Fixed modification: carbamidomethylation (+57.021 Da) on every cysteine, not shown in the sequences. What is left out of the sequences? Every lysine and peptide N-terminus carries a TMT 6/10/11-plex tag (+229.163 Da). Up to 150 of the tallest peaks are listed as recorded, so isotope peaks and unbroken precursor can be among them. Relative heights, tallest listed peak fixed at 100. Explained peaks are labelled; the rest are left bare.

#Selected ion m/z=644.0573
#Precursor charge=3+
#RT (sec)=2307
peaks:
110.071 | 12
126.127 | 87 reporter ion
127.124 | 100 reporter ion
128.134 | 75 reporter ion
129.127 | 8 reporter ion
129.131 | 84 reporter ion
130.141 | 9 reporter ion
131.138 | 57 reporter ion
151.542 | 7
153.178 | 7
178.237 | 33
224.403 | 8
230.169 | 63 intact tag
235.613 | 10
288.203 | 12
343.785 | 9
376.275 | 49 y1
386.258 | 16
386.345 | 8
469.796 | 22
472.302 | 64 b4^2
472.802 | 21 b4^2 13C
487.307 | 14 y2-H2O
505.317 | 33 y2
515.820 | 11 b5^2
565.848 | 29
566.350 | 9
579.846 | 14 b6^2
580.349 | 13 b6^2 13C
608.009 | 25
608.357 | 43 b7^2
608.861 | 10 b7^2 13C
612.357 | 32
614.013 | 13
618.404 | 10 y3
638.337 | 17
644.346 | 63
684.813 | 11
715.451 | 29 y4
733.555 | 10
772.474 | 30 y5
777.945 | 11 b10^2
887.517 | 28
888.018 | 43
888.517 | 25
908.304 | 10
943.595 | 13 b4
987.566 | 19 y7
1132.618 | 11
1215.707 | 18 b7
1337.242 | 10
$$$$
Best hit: KIQDSQGPLEK
Conf.: 99%
Calculated mass: 1929.1504 Da
Precursor error: -0.2 ppm
Explained intensity: 65%
Backbone bonds with an ion: 7 of 10
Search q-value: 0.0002
Protein match: IF rod domain-containing protein (NES, A0ABI7WPZ5)
Residues: 533-543
Species: Felis catus

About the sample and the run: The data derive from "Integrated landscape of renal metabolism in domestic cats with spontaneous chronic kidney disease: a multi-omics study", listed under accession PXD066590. Derived from Felis catus. Digestion of the proteins employed trypsin. The mass spectrometer was Orbitrap Fusion Lumos.